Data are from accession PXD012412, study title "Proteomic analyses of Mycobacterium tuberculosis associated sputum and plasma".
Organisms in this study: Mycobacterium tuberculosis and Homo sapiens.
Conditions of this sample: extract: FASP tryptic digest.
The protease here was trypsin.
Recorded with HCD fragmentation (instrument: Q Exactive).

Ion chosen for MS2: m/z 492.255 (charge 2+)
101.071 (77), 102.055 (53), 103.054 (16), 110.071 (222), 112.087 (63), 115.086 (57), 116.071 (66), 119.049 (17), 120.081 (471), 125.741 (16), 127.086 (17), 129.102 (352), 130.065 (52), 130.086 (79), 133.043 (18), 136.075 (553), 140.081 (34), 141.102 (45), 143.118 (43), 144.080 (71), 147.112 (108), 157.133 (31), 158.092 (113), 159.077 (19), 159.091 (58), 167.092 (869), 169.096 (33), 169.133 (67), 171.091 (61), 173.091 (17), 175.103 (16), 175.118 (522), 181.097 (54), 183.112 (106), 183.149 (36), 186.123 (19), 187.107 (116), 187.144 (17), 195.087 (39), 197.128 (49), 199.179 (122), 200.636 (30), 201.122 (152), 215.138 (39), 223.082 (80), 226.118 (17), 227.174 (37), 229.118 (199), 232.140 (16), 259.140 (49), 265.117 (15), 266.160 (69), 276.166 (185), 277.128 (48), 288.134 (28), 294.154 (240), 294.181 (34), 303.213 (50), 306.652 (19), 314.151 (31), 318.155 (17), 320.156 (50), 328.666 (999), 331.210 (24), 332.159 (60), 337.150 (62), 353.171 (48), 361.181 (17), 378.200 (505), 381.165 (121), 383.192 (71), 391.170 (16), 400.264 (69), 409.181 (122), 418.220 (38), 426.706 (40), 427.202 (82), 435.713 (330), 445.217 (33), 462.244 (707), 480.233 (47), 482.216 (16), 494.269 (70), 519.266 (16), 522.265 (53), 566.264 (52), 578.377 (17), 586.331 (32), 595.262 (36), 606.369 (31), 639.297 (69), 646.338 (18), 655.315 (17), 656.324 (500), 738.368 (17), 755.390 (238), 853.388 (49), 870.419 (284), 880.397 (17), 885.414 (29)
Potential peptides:
* IDVH(+57.02)WTR	90%
Modifications: carbamidomethylation on H4; Intensity explained: 57%; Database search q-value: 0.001; Taxon: Homo sapiens; Measured neutral mass: 982.495 Da; Residues whose order the peaks leave open: none
Peak identities: y1 175.118 | y2 276.166 | y3 462.244 | y4 656.324 | y4²⁺ 328.666 | y5 755.390 | y5²⁺ 378.200 | y6 870.419 | y6²⁺ 435.713 | b2 229.118 | b4 522.265 | y1-NH3 158.092 | y2-NH3 259.140 | y3-NH3 445.217 | y4-NH3 639.297 | y4-NH3²⁺ 320.156 | y5-NH3 738.368 | y6-NH3 853.388 | y6-H2O²⁺ 426.706 | y6-NH3²⁺ 427.202 | a2 201.122 | a4 494.269 | int(VH(+57.02)-CO) 266.160 | int(WT) 288.134 | int(VH(+57.02)) 294.154 | int(H(+57.02)W-CO) 353.171 | int(H(+57.02)W) 381.165 | int(DVH(+57.02)) 409.181 | int(VH(+57.02)W) 480.233 | int(H(+57.02)WT) 482.216 | int(DVH(+57.02)W) 595.262 | immonium H 110.071 | immonium R-NH3 112.087 | immonium W 159.091